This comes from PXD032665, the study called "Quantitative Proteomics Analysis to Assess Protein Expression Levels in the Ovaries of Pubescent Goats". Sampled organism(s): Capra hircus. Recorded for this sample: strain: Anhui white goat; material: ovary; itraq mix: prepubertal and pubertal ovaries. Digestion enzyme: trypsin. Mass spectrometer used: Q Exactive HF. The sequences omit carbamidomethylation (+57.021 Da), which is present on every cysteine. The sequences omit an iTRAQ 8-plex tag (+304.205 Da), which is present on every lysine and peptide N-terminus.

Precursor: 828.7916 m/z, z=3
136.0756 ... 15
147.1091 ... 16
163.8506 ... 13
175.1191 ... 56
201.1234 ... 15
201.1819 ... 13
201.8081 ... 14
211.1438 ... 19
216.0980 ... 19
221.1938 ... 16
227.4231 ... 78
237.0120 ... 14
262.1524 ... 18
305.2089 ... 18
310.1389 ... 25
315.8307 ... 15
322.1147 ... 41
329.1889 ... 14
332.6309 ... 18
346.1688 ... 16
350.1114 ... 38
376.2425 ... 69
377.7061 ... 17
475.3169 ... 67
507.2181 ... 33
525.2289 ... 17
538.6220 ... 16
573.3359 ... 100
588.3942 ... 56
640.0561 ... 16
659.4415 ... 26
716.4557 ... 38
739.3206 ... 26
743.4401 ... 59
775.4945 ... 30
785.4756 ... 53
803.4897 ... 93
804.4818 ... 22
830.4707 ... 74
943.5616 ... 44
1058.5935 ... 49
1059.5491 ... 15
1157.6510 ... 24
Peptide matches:
- AVLAGSPPDNTVDLSGIPLTSR - 99%
PTMs: only the fixed ones | Formula: C101[13C]7H182N29[15N]O36 | Theoretical neutral mass: 2483.3538 Da | Precursor mass error: -0.3 ppm | Intensity explained: 67% | Bonds covered: 14 of 21 | Order taken from the database: P7-T11, G16-I17, P18-T20
Fragment ions:
136.0756 ... 15 (n/a)
147.1091 ... 16 (n/a)
163.8506 ... 13 (n/a)
175.1191 ... 56 (y1)
201.1234 ... 15 (internal TV)
201.1819 ... 13 (n/a)
201.8081 ... 14 (n/a)
211.1438 ... 19 (internal IP)
216.0980 ... 19 (internal NT)
221.1938 ... 16 (n/a)
227.4231 ... 78 (n/a)
237.0120 ... 14 (n/a)
262.1524 ... 18 (y2)
305.2089 ... 18 (n/a)
310.1389 ... 25 (internal PPD)
315.8307 ... 15 (n/a)
322.1147 ... 41 (n/a)
329.1889 ... 14 (n/a)
332.6309 ... 18 (n/a)
346.1688 ... 16 (y3-17)
350.1114 ... 38 (n/a)
376.2425 ... 69 (b1)
377.7061 ... 17 (n/a)
475.3169 ... 67 (b2)
507.2181 ... 33 (n/a)
525.2289 ... 17 (internal PPDNT)
538.6220 ... 16 (n/a)
573.3359 ... 100 (y5)
588.3942 ... 56 (b3)
640.0561 ... 16 (n/a)
659.4415 ... 26 (b4)
716.4557 ... 38 (b5)
739.3206 ... 26 (n/a)
743.4401 ... 59 (y7)
775.4945 ... 30 (a6)
785.4756 ... 53 (b6-18)
803.4897 ... 93 (b6)
804.4818 ... 22 (n/a)
830.4707 ... 74 (y8)
943.5616 ... 44 (y9)
1058.5935 ... 49 (y10)
1059.5491 ... 15 (n/a)
1157.6510 ... 24 (y11)